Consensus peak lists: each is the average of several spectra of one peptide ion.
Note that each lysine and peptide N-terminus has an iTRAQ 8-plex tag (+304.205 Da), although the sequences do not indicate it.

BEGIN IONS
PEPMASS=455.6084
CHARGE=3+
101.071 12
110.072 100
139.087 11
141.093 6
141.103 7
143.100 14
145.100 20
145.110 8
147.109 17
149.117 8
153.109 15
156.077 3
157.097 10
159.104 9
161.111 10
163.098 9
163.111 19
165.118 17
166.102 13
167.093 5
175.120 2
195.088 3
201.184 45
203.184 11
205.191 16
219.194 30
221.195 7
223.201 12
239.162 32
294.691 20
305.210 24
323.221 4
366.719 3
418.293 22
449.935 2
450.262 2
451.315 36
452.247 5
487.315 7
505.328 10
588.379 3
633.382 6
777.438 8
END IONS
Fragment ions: 101.071 [Imm-Q], 110.072 [Imm-H], 294.691 [y(2) 2+], 305.210 [intact tag], 366.719 [y(4) 2+], 418.293 [b(1)], 449.935 [prec-NH3 3+], 450.262 [prec-NH3 3+ 13C], 451.315 [y(1)], 487.315 [b(2)-H2O], 505.328 [b(2)], 588.379 [y(2)], 633.382 [b(3)], 777.438 [b(5)]
Interpretation: LSQSGHK - 99%
Chemical formula: C45[13C]14H101N17[15N]2O17
Monoisotopic mass: 1363.8033 Da
Bond coverage: 5 of 6

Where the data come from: Material from Escherichia coli was analysed. Fragmentation: HCD.